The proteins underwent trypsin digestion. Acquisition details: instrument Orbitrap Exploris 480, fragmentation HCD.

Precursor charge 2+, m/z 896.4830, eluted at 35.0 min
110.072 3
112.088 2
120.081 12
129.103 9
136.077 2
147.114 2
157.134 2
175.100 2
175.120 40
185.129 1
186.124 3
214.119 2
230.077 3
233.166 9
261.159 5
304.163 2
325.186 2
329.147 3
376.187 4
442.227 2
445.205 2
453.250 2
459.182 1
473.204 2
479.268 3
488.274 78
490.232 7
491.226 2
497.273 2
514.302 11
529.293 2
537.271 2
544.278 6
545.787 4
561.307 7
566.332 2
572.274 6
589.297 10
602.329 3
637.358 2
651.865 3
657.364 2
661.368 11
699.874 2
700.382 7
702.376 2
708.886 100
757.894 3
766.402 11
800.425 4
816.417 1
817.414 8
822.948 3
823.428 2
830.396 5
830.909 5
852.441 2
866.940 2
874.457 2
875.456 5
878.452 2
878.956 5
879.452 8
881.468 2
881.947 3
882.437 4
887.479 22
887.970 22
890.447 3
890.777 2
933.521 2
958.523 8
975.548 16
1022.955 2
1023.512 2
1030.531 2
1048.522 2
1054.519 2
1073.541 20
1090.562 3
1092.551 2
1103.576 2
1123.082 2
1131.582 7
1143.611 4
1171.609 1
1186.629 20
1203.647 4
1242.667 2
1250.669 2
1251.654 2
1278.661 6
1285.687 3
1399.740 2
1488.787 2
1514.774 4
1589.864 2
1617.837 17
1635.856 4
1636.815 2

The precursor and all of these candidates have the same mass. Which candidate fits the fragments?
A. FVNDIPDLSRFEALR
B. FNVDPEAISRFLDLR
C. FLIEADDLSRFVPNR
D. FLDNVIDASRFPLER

The peptide is FLDNVIDASRFPLER (D). Count of matched b and y ions: 7 for A, 3 for B, 6 for C and 24 for D.

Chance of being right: 99%
Matched peaks:
* 175.120 = y1
* 304.163 = y2
* 514.302 = y4
* 661.368 = y5
* 975.548 = y8
* 488.274 = y8++
* 1090.562 = y9
* 545.787 = y9++
* 1203.647 = y10
* 602.329 = y10++
* 651.865 = y11++
* 708.886 = y12++
* 766.402 = y13++
* 822.948 = y14++
* 261.159 = b2
* 376.187 = b3
* 490.232 = b4
* 589.297 = b5
* 702.376 = b6
* 817.414 = b7
* 1131.582 = b10
* 1278.661 = b11
* 1488.787 = b13
* 1617.837 = b14
* 497.273 = y4-NH3
* 958.523 = y8-NH3
* 479.268 = y8-H2O++
* 1073.541 = y9-NH3
* 537.271 = y9-NH3++
* 1186.629 = y10-NH3
* 1285.687 = y11-NH3
* 1399.740 = y12-NH3
* 699.874 = y12-H2O++
* 700.382 = y12-NH3++
* 1514.774 = y13-NH3
* 757.894 = y13-NH3++
* 473.204 = b4-NH3
* 572.274 = b5-NH3
* 233.166 = a2
* 561.307 = a5
* 887.479 = precursor-H2O++
* 887.970 = precursor-NH3++
* 186.124 = internal NV-CO
* 214.119 = internal NV
* 230.077 = internal DN
* 329.147 = internal DNV
* 112.088 = imm. R-NH3
* 120.081 = imm. F